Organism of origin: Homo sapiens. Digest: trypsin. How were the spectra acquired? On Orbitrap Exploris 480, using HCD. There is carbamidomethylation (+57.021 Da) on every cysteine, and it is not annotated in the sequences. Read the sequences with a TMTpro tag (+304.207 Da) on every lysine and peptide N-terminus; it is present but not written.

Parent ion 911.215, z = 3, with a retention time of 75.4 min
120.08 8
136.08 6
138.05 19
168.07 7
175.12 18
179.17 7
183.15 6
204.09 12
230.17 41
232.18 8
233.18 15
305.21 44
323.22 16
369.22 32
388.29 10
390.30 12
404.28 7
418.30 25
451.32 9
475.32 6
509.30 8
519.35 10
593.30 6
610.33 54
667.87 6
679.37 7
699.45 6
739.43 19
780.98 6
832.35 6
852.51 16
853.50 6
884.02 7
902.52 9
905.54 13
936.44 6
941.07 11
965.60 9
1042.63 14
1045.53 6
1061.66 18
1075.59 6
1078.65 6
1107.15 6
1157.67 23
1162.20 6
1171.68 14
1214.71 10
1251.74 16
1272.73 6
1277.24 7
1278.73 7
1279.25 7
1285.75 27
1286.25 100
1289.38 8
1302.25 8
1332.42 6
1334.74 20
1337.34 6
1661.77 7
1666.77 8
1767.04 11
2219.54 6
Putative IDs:
* ITGYIIKYEKPGSPPR (prob. 99%)
Mods: only the fixed ones
Calculated monoisotopic mass: 2730.6254 Da
Share of listed intensity explained: 46%
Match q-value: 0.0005
From protein: Fibronectin (FN1, P02751)
Protein positions: 2021-2036
Taxon: Homo sapiens
Residues the ladder does not order: P11-S13
What each peak is: Imm-Y = 136.08, y(1) = 175.12, whole tag = 305.21, y(3) = 369.22, a(1) = 390.30, b(1) = 418.30, b(2) = 519.35, y(6)-NH3 = 593.30, y(6) = 610.33, y(9)^2 = 667.87, b(7)^2 = 699.45, b(4) = 739.43, b(8)^2 = 780.98, b(5) = 852.51, y(10)^2 = 884.02, parent-NH3^3 = 905.54, b(6) = 965.60, y(7) = 1042.63, b(10)^2 = 1061.66, y(13)^2 = 1078.65, y(14)^2 = 1107.15, y(15)^2 = 1157.67, y(8) = 1171.68, y(9) = 1334.74, y(10) = 1767.04